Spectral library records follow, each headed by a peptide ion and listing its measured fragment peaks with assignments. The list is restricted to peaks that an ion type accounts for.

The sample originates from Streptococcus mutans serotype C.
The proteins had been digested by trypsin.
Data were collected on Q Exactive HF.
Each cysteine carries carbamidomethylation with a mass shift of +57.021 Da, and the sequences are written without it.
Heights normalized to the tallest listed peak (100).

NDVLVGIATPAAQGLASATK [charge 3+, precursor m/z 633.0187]
143.1166[9] int GI-CO
147.1127[11] y1
169.0969[28] int PA
171.1131[9] int GI
173.0912[15] int AT
185.1649[14] int VL-CO
202.0816[12] a2
213.1591[15] int VL
230.0770[69] b2
240.1336[11] int PAA
242.1499[10] int GIA
248.1600[9] y2
329.1457[74] b3
341.1808[10] int ATPA
406.2264[18] y4
442.2289[14] b4
477.2654[13] y5
507.7819[34] y11²⁺
647.3702[49] y7
757.4166[11] y8-H2O
758.4064[16] y8-NH3
775.4241[14] y8
846.4572[47] y9
917.5009[29] y10
1014.5535[100] y11
Estimated confidence: 0.99

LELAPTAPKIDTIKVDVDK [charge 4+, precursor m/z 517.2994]
147.1127[38] y1
157.1334[17] int LA-CO
171.1123[14] int PT-CO
185.1289[12] int LA
199.1081[12] int PT
215.1391[100] a2
226.1551[17] int PK
229.1186[10] int ID
243.1345[48] b2
262.1379[11] y2
270.1441[10] int APT
361.2099[10] y3
476.2321[10] y4
547.3148[11] y15³⁺
547.6454[14] y15³⁺ isotope
575.3052[14] y5
685.8929[35] y12²⁺
703.3879[14] y6
1032.5566[13] y9
1145.6371[14] y10
Estimated confidence: 0.99

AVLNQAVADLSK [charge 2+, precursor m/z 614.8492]
86.0970[96] imm. L/I
101.0716[13] imm. Q
129.1023[16] y1-H2O
130.0867[5] y1-NH3
143.1179[100] a2
147.1135[12] y1
171.1127[90] b2
200.1026[3] int QA
200.1396[4] int LN-CO
216.1347[4] y2-H2O
228.1340[22] int LN
234.1450[27] y2
243.1085[18] int NQ
284.1963[13] b3
286.1418[8] int VAD
299.1732[7] int QAV
314.1456[20] int NQA
347.2295[25] y3
356.1932[13] int LNQ
357.1777[8] int AVAD
398.2404[8] b4
407.2308[4] y8-H2O²⁺
413.2126[4] int NQAV
427.2297[4] int LNQA
462.2555[23] y4
509.2726[10] b5-NH3
526.3022[8] b5
533.2929[58] y5
580.3100[3] b6-NH3
632.3621[57] y6
703.3985[75] y7
813.4457[4] y8-H2O
814.4314[27] y8-NH3
831.4563[30] y8
928.4724[10] y9-NH3
945.5014[45] y9
1041.5557[8] y10-NH3
1058.5790[29] y10
Estimated confidence: 0.99